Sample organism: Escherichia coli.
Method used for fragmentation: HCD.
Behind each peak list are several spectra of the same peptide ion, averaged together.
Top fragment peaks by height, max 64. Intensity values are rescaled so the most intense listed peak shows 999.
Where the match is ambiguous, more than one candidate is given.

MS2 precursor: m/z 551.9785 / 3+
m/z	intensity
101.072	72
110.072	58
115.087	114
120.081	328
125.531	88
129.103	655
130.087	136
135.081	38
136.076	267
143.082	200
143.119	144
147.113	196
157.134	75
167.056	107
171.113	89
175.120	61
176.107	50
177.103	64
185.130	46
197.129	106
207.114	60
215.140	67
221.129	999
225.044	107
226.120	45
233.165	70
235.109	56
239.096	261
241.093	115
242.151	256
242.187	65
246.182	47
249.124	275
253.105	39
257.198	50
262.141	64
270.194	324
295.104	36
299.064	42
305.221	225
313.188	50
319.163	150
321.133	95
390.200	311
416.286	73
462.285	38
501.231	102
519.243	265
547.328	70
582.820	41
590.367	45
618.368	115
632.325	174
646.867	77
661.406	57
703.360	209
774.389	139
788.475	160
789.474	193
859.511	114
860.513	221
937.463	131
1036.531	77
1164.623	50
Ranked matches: {"TFIKKVYAAIEAGDK": 0.99}
PTMs: none
Chemical formula: C77H124N18O22
Calculated mass: 1652.9138 Da
Residues the ladder does not order: T1-F2, Y7-A8
Peak identities: {"115.087": "internal AA-CO", "120.081": "imm. F", "129.103": "y_1-H2O", "130.087": "y_1-NH3", "136.076": "imm. Y", "143.082": "internal AA", "147.113": "y_1", "157.134": "internal AI-CO", "185.130": "internal AI", "207.114": "internal YA-CO", "221.129": "a_2", "235.109": "internal YA", "242.187": "internal IK", "249.124": "b_2", "257.198": "internal KK", "262.141": "y_2", "319.163": "y_3", "390.200": "y_4", "501.231": "y_5-H2O", "519.243": "y_5", "582.820": "y_11²⁺", "632.325": "y_6", "646.867": "y_12²⁺", "703.360": "y_7", "937.463": "y_9", "1036.531": "y_10", "1164.623": "y_11"}